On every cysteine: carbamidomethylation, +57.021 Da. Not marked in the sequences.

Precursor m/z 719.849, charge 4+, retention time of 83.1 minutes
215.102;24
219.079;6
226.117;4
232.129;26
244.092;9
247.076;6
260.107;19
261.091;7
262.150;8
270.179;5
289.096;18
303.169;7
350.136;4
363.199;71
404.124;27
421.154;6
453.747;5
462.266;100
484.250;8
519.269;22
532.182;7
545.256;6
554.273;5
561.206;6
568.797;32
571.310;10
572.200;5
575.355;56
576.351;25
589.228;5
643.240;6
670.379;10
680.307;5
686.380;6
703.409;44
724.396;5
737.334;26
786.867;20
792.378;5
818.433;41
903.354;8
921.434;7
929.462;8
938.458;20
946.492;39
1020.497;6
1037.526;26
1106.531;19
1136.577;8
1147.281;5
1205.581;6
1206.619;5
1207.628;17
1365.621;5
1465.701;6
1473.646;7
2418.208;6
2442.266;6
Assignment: VDMENAGADVVDKEVVVCQDQLVTSR
Confidence: 99%
Competing matches: none close
Modified residues: only the fixed ones; Elemental formula: C118H198N34O45S2; Theoretical neutral mass: 2875.3692 Da; Backbone bonds with an ion: 14 of 25; Species: Bacillus subtilis; Order taken from the database: V1-D2, M3-N5, A6-D9, V10-E14, S25-R26
What each peak is:
262.150	y2
363.199	y3
462.266	y4
575.355	y5
703.409	y6
818.433	y7
946.492	y8
1106.531	y9
1205.581	y10
215.102	b2
589.228	b5
903.354	b9
1473.646	b14
737.334	b14++
786.867	b15++
686.380	y6-NH3
929.462	y8-NH3
545.256	y9-NH3++
572.200	b5-NH3
643.240	b6-NH3
219.079	int. DM-CO
244.092	int. EN
247.076	int. DM
260.107	int. VC
261.091	int. ME
289.096	int. CQ
404.124	int. CQD
532.182	int. CQDQ

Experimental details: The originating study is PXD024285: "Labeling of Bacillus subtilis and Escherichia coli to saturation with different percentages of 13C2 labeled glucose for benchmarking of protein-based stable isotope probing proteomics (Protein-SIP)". Organisms in this study: Escherichia coli and Bacillus subtilis subsp. subtilis 6051-HGW. Experimental condition: strain: ATCC 6051; material: cells; medium: Bacillus minimal medium with glucose; treatment: glucose-2-13C labeling; dose: 0% 13C2 glucose (natural abundance). Protease used: trypsin. Acquisition details: instrument Q Exactive Plus, fragmentation HCD.